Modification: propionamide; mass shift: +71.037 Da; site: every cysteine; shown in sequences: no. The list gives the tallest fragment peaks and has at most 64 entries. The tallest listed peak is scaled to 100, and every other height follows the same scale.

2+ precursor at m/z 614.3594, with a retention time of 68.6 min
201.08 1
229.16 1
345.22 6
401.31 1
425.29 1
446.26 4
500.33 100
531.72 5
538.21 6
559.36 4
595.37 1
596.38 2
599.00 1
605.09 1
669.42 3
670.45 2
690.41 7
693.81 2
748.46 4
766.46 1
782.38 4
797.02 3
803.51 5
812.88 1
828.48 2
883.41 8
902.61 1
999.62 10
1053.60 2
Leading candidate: DIPVIMITGIR (high)
Monoisotopic mass: 1226.7057 Da; Error: -1.2 ppm; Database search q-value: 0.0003; Measured neutral mass: 1226.704 Da; Order not shown by the fragments: D1-I2, P3-V4, G9-I10
Annotated peaks:
201.08 1 a2
229.16 1 b2
345.22 6 y3
401.31 1 ?
425.29 1 ?
446.26 4 y4
500.33 100 y9²⁺
531.72 5 ?
538.21 6 b5
559.36 4 y5
595.37 1 ?
596.38 2 ?
599.00 1 ?
605.09 1 ?
669.42 3 b6
670.45 2 b6 isotope
690.41 7 y6
693.81 2 ?
748.46 4 ?
766.46 1 ?
782.38 4 b7
797.02 3 ?
803.51 5 y7
812.88 1 ?
828.48 2 ?
883.41 8 b8
902.61 1 ?
999.62 10 y9
1053.60 2 b10

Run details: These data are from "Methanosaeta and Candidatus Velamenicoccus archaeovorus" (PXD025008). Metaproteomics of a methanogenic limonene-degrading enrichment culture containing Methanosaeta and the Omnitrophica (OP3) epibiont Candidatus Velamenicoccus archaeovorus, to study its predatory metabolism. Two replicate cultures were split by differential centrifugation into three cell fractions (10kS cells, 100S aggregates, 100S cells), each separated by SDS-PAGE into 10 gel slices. Sample details: run type: fraction series; organism: Methanosaeta and Candidatus Velamenicoccus archaeovorus (enrichment culture); material: cells; medium: methanogenic medium with limonene as carbon source; fraction: gel slice 10. Peptides were generated by digestion with trypsin. Instrument: LTQ Orbitrap Velos, CID. Expect fragment mass errors of up to 0.5 m/z.